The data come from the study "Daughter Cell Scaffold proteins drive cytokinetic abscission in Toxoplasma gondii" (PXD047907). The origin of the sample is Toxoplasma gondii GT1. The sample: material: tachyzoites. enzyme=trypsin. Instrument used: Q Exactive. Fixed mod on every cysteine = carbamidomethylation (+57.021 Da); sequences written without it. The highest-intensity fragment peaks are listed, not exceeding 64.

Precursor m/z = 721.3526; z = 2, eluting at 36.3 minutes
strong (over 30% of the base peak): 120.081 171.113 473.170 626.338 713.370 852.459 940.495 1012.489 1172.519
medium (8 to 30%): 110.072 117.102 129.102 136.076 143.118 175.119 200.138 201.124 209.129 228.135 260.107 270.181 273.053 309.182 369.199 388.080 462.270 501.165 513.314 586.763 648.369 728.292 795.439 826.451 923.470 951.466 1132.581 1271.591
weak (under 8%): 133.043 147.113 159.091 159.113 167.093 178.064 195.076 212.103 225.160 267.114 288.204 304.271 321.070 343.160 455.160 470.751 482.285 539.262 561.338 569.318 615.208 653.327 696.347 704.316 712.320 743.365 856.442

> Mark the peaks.
imm. F = 120.081; imm. C(cam) = 133.043; a2+ = 143.118; b2+ = 171.113; y1+ = 175.119; b3+ = 270.181; y2+ = 288.204; y4+ = 462.270; y5+ = 561.338; y10++ = 586.763; y6+ = 648.369; y7+ = 795.439; y8+ = 852.459; y9+ = 1012.489; y10+ = 1172.519; y11+ = 1271.591

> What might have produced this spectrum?
#1 AVVCCGFSVSSLR | 99%

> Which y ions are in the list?
y1, y2, y4, y5, y6, y7, y8, y9, y10 and y11.